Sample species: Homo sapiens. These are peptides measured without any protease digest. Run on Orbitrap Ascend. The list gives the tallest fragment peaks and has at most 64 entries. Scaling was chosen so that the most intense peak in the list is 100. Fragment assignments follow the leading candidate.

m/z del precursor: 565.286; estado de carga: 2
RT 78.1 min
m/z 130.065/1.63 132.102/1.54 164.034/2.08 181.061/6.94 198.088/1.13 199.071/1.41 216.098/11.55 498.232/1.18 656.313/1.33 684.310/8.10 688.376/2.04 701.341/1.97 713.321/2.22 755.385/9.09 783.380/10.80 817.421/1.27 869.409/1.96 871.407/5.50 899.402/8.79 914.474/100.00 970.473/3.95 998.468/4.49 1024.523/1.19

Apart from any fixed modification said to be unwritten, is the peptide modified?
No, none to report.

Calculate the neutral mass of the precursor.
Neutral mass = 2 × (m/z − 1.00728) = 1128.557 Da.

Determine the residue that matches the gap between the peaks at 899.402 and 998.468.
They sit 99.066 apart, and that matches valine (V) (residue mass 99.068).

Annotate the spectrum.
m/z 132.102: y1
m/z 198.088: b2-H2O
m/z 199.071: b2-NH3
m/z 216.098: b2
m/z 498.232: internal PERD
m/z 684.310: internal PERDW
m/z 688.376: y5
m/z 713.321: b6
m/z 783.380: internal PERDWV
m/z 817.421: y6
m/z 871.407: a7
m/z 899.402: b7
m/z 914.474: y7
m/z 970.473: a8
m/z 998.468: b8
m/z 1024.523: y8-H2O

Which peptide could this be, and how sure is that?
* SQPERDWVL - very high

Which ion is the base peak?
The ion observed at m/z 914.474 is y7. It represents the last 7 residues (PERDWVL), charge 1+.

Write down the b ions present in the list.
b2, b6, b7 and b8.

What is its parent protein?
Probable ATP-dependent RNA helicase DDX17 (DDX17, Q92841), residues 453 to 461.

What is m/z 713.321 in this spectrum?
The signal at m/z 713.321 is annotated b6: the first 6 residues (SQPERD), charge 1+.